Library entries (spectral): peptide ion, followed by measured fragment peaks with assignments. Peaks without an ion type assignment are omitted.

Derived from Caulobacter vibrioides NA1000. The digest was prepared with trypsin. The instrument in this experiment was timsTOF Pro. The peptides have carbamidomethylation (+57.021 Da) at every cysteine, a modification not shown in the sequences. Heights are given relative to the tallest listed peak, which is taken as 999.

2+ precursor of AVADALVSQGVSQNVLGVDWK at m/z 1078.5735
(258.110 237) int(ADA)
(333.192 445) y2
(428.219 205) b5
(448.222 249) y3
(513.303 197) a6
(541.300 489) b6
(547.287 124) y4
(604.308 931) y5
(640.367 866) b7
(727.404 277) b8
(855.456 778) b9
(912.474 273) b10
(930.510 84) y8
(983.547 152) a11
(1011.564 176) b11
(1145.591 999) y10
(1208.620 140) b13-18
(1227.642 237) y11-17
(1421.744 152) b15-18
(1609.850 237) b17
(1615.826 152) y15
Confidence in the match: high

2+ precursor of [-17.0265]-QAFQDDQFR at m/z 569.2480
(322.182 78) y2
(404.684 85) y6^2
(450.246 71) y3
(458.199 56) b4
(547.263 53) y4-18
(548.239 64) y4-17
(555.229 101) b5-18
(565.270 456) y4
(680.298 999) y5
(791.331 540) y6-17
(808.355 331) y6
Confidence in the match: high

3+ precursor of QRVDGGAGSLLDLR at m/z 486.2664
(288.202 646) y2
(403.230 824) y3
(499.258 63) b4
(516.312 608) y4
(528.281 92) y11-18^2
(539.260 115) b5-17
(576.291 223) b12-18^2
(585.312 241) a6
(596.280 105) b6-17
(613.302 999) b6
(629.390 471) y5
(666.320 102) b7-18
(684.349 230) b7
(716.432 271) y6
(724.345 92) b8-17
(741.358 153) b8
(755.450 122) y7-18
(773.444 385) y7
(810.384 171) b9-18
(828.393 315) b9
Confidence in the match: high